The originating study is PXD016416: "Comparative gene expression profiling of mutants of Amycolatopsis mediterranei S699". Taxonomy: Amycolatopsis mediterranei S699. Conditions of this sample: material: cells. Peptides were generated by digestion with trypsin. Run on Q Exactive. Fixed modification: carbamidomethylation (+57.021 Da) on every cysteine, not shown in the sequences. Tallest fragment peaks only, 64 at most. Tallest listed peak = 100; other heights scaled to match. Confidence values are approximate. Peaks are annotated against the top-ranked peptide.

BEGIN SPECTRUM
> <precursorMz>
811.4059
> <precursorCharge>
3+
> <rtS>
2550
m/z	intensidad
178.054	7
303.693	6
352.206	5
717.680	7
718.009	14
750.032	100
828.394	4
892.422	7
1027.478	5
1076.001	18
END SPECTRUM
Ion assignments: y6++ at 352.206; y14++ at 828.394; y16++ +GA at 892.422; y20++ at 1027.478; y21++ +P at 1076.001; y21+++ at 717.680; y22+++ +P at 750.032; y21+++ iso1 at 718.009
Suggested sequence: IAPPGGGVGAYYTPPSEDFARPGR (prob. 60%)
Neutral mass: 2431.196 Da